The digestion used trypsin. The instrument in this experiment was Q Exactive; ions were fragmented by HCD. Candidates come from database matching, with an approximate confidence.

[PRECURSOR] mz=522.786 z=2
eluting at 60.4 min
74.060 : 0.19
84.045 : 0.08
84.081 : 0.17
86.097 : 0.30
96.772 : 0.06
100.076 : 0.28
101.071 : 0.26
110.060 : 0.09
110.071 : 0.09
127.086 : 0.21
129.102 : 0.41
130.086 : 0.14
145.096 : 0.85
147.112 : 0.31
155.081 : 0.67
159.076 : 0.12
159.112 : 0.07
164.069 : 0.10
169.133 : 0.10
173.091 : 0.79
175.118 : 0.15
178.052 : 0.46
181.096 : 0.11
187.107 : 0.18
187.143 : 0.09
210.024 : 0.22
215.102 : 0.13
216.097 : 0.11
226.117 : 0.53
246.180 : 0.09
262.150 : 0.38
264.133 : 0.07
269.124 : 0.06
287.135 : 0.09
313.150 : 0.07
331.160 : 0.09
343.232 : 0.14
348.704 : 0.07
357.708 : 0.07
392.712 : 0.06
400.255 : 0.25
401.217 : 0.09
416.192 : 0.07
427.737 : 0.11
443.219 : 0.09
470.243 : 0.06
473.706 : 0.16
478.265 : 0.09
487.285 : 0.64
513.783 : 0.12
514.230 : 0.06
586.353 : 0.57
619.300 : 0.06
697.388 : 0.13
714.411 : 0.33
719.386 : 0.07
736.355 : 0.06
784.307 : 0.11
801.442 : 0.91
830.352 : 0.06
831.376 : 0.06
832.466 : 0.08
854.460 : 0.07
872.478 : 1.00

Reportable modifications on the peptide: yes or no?
No, none to report.

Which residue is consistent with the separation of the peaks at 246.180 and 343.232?
Observed difference: 97.052. Matching residue: proline (P). Residue mass: 97.053.

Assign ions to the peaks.
147.112 y1 +K | 246.180 y2 +V | 343.232 y3 +P | 400.255 y4 +G | 487.285 y5 +S | 586.353 y6 +V | 714.411 y7 +Q | 357.708 y7++ | 801.442 y8 +S | 872.478 y9 +A | 173.091 b2 +AT | 331.160 b4 +AS | 129.102 y1-H2O | 130.086 y1-NH3 | 697.388 y7-NH3 | 348.704 y7-H2O++ | 392.712 y8-NH3++ | 427.737 y9-H2O++ | 478.265 y10-H2O++ | 155.081 b2-H2O | 226.117 b3-H2O | 313.150 b4-H2O | 145.096 a2 | 513.783 prec-H2O++ | 159.076 int. AS | 159.112 int. VS-CO | 187.107 int. VS | 216.097 int. SQ | 269.124 int. ASQ-H2O | 287.135 int. ASQ | 74.060 immonium T | 84.045 immonium Q-NH3 | 84.081 immonium K-NH3 | 101.071 immonium Q

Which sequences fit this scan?
ATASQVSGPVK
Estimated confidence: near certain

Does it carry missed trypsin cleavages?
It has none.

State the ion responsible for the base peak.
You are looking at y9 at m/z 872.478, which corresponds to the last 9 residues (ASQVSGPVK), charge 1+.

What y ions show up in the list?
y1, y2, y3, y4, y5, y6, y7, y8 and y9.

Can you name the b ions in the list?
b2 and b4.